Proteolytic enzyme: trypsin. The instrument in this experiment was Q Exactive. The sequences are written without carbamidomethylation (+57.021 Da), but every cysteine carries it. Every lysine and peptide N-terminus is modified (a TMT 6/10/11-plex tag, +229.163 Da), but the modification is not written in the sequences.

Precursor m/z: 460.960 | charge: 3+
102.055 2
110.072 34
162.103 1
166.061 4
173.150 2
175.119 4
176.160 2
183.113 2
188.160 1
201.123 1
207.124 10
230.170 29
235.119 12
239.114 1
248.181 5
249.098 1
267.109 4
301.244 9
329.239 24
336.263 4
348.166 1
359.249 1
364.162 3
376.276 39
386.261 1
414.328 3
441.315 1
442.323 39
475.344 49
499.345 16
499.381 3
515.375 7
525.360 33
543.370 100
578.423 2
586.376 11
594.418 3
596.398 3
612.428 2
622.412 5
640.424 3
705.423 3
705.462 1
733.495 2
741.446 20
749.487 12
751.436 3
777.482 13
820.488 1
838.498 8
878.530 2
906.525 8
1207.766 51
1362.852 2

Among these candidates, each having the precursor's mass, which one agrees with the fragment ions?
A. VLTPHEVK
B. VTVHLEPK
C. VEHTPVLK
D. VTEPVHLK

A, that is, VLTPHEVK. Matched b and y ions per candidate: 10 for A, 2 for B, 2 for C and 2 for D.

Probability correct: 0.99
Annotated peaks: 376.276 [y1] | 475.344 [y2] | 741.446 [y4] | 838.498 [y5] | 329.239 [b1] | 442.323 [b2] | 543.370 [b3] | 640.424 [b4] | 777.482 [b5] | 906.525 [b6] | 359.249 [y1-NH3] | 586.376 [y3-H2O] | 820.488 [y5-H2O] | 525.360 [b3-H2O] | 622.412 [b4-H2O] | 301.244 [a1] | 414.328 [a2] | 515.375 [a3] | 612.428 [a4] | 749.487 [a5] | 878.530 [a6] | 207.124 [internal-PH-CO] | 235.119 [internal-PH] | 239.114 [internal-HE-CO] | 249.098 [internal-HE-H2O] | 267.109 [internal-HE] | 364.162 [internal-PHE] | 102.055 [imm E] | 110.072 [imm H] | 230.170 [whole tag]